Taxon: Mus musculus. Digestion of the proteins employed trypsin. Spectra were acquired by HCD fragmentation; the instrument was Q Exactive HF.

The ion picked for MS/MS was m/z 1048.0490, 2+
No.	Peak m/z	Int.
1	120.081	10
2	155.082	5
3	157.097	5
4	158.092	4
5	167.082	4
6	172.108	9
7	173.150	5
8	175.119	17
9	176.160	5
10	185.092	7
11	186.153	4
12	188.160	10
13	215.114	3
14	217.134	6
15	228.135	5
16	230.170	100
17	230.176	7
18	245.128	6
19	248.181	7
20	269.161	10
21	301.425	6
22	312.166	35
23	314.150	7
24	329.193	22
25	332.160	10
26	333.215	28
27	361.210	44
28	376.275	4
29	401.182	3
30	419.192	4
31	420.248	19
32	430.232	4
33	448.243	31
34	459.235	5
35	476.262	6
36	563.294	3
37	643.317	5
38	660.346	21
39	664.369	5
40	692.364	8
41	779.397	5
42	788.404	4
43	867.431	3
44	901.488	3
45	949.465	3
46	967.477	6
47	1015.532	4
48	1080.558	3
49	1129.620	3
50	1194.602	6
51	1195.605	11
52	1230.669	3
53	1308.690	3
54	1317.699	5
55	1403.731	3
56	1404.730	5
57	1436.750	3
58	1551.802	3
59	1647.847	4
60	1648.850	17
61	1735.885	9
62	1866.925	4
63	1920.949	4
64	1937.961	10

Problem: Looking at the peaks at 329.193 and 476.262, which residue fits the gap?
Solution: Between the peaks lies a gap of 147.069, matching phenylalanine (F), for which the residue mass is 147.068.

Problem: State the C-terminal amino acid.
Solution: Arginine (R).

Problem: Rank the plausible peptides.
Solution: (tmt)-MSPFSSTLNLQPSFPGR [0.99]

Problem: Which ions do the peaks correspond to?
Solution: 120.081 -> immonium F, 155.082 -> internal-PG, 157.097 -> internal-SP-CO, 158.092 -> y1-NH3, 167.082 -> internal-SP-H2O, 175.119 -> y1, 185.092 -> internal-SP, 215.114 -> y2-NH3, 217.134 -> internal-PF-CO, 228.135 -> internal-LN, 230.170 -> whole tag, 245.128 -> internal-PF, 312.166 -> y3-NH3, 314.150 -> internal-SPF-H2O, 329.193 -> y3, 332.160 -> internal-SPF, 333.215 -> a1, 361.210 -> b1, 419.192 -> internal-SPFS, 420.248 -> a2, 430.232 -> b2-H2O, 448.243 -> b2, 459.235 -> y4-NH3, 476.262 -> y4, 563.294 -> y5, 643.317 -> y6-NH3, 660.346 -> y6, 664.369 -> a4, 692.364 -> b4, 779.397 -> b5, 788.404 -> y7, 901.488 -> y8, 949.465 -> b7-H2O, 967.477 -> b7, 1015.532 -> y9, 1080.558 -> b8, 1194.602 -> b9, 1403.731 -> y13, 1404.730 -> y13 M+1, 1647.847 -> y15

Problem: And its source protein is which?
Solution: E3 ubiquitin-protein ligase TRIM9 (Trim9, Q8C7M3), residues 568 to 584.

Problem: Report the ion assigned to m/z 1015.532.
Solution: The signal at m/z 1015.532 corresponds to y9, namely the last 9 residues (NLQPSFPGR), charge 1+.

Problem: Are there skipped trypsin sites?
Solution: Missed cleavages: none.

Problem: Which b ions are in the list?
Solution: b1, b2, b4, b5, b7, b8 and b9.